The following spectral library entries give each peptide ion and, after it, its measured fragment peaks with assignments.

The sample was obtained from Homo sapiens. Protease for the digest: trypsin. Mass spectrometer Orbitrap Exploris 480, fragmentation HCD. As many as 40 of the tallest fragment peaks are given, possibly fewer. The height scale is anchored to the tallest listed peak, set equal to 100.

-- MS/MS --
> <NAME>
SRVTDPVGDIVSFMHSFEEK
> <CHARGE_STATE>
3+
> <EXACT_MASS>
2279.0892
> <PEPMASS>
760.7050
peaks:
120.081 [52] <imm F> | 129.102 [28] <y1-H2O> | 130.086 [12] <y1-NH3> | 136.076 [30] | 147.113 [21] <y1> | 159.092 [16] |
175.120 [16] | 185.165 [8] | 228.470 [64] | 233.166 [12] | 258.144 [12] <y2-H2O> | 261.159 [10] |
288.202 [10] | 299.063 [10] | 328.673 [13] <b6 2+> | 387.167 [9] | 464.231 [14] <b9 2+> | 559.283 [63] <b5> |
560.297 [15] | 570.303 [8] <b11 2+> | 571.252 [9] <y9 2+> | 639.306 [23] <y5> | 656.339 [22] <b6> | 688.377 [10] |
755.406 [12] <b7> | 776.353 [21] <y6> | 812.434 [9] <b8> | 813.431 [10] <b8 M+1> | 873.477 [11] | 892.448 [9] |
907.401 [19] <y7> | 927.451 [100] <b9> | 1020.555 [13] | 1040.525 [27] <b10> | 1054.473 [13] <y8> | 1141.501 [50] <y9> |
1208.628 [9] <b12-H2O> | 1240.554 [28] <y10> | 1241.575 [9] | 1525.730 [8]
Confidence: 99%

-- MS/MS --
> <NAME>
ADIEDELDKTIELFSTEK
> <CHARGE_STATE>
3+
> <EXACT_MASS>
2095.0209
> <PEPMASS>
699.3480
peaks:
120.081 [65] <imm F> | 126.092 [32] | 129.102 [84] <y1-H2O> | 130.087 [21] <y1-NH3> | 136.076 [100] | 141.066 [41] |
147.113 [46] <y1> | 159.077 [29] <a2> | 173.129 [44] | 175.119 [68] | 187.072 [35] <b2> | 201.123 [56] |
215.139 [31] | 228.458 [52] | 235.108 [85] | 243.133 [27] | 245.077 [31] | 263.103 [89] |
299.137 [24] | 326.172 [22] | 376.189 [36] | 464.236 [40] <y4> | 514.299 [59] | 585.336 [70] |
611.302 [37] <y5> | 684.415 [87] | 688.375 [29] | 724.392 [32] <y6> | 755.443 [56] | 834.418 [36] <y14 2+> |
834.931 [22] | 853.430 [61] <y7> | 856.487 [76] | 890.444 [22] | 898.941 [33] <y15 2+> | 899.441 [45] <y15 2+ M+1> |
966.516 [26] <y8> | 1067.565 [44] <y9> | 1113.628 [65] | 1226.716 [24]
Confidence: 99%

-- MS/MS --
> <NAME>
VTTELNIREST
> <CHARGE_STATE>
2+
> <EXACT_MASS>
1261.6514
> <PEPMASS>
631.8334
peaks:
120.081 [65] | 128.107 [14] | 129.102 [100] | 130.065 [12] | 130.086 [20] | 136.076 [59] |
147.113 [24] | 158.094 [10] | 159.093 [13] | 173.129 [45] <a2> | 175.088 [34] | 175.120 [33] |
183.113 [19] <b2-H2O> | 185.092 [15] | 199.181 [17] | 201.123 [26] <b2> | 203.103 [14] | 213.088 [10] |
226.119 [12] | 228.470 [49] | 231.097 [16] | 239.115 [11] | 284.162 [11] <b3-H2O> | 306.159 [18] |
444.243 [18] | 492.241 [17] <y4> | 564.287 [16] | 605.317 [12] | 623.314 [13] <parent-NH3 2+> | 719.368 [47] <y6> |
832.454 [59] <y7> | 832.926 [15] | 833.446 [25] | 858.435 [11] | 862.363 [11] | 929.477 [29] |
961.494 [37] <y8> | 976.413 [14] | 1062.544 [68] <y9> | 1163.588 [27] <y10>
Confidence: 99%

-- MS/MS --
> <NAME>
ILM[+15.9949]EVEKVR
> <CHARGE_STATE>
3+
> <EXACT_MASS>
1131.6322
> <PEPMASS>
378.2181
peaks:
120.081 [71] | 129.102 [40] | 147.112 [14] | 169.133 [11] | 175.118 [34] <y1> | 180.102 [61] |
197.127 [23] | 199.180 [34] <a2> | 209.140 [20] | 213.086 [9] | 228.451 [9] | 228.484 [13] |
237.134 [28] | 249.090 [10] <internal M[+15.9949]E-CO> | 261.127 [17] <internal LM[+15.9949]> | 274.187 [16] <y2> | 277.083 [12] <internal M[+15.9949]E> | 286.150 [24] |
336.204 [11] | 371.216 [10] <y6-H2O 2+> | 383.240 [15] | 390.167 [10] <internal LM[+15.9949]E> | 402.280 [26] <y3> | 421.739 [60] <y7-CH4SO 2+> |
423.207 [20] | 453.738 [72] <y7 2+> | 463.707 [20] | 478.281 [65] <y8-CH4SO 2+> | 482.308 [9] | 504.209 [10] |
510.278 [53] <y8 2+> | 531.323 [57] <y4> | 630.391 [53] <y5> | 741.427 [11] <y6-H2O> | 742.416 [9] | 759.434 [100] <y6> |
769.418 [10] | 842.465 [21] <y7-CH4SO> | 906.467 [9] <y7> | 926.408 [9]
Confidence: 99%

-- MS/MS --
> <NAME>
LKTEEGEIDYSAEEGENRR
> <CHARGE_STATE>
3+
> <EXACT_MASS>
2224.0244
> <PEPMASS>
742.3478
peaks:
129.102 [100] | 136.076 [3] <imm Y> | 175.119 [5] <y1> | 197.165 [3] | 203.103 [2] <internal TE-CO> | 225.159 [3] <b2-NH3> |
228.482 [4] | 231.097 [4] <internal TE> | 242.186 [15] <b2> | 258.145 [2] | 299.060 [4] | 343.235 [4] <b3> |
380.688 [2] <y6 2+> | 445.263 [2] <y3> | 605.776 [31] <y10 2+> | 614.300 [2] <y5-NH3> | 631.326 [4] <y5> | 663.287 [4] <y11 2+> |
698.651 [3] | 698.985 [4] | 704.654 [11] <y18 3+> | 719.825 [7] <y12 2+> | 736.345 [3] <parent-H2O 3+> | 760.371 [2] <y6> |
784.352 [3] <y13 2+> | 812.863 [20] <y14 2+> | 821.403 [2] | 868.383 [3] <y15-H2O 2+> | 868.872 [4] <y15-NH3 2+> | 872.377 [2] |
877.386 [19] <y15 2+> | 932.904 [5] <y16-H2O 2+> | 941.906 [19] <y16 2+> | 970.415 [3] | 983.425 [14] <y17-H2O 2+> | 992.429 [80] <y17 2+> |
1030.445 [3] <y9-NH3> | 1056.479 [2] <y18 2+> | 1210.551 [2] <y10> | 1308.544 [3] <y11-NH3>
Confidence: 99%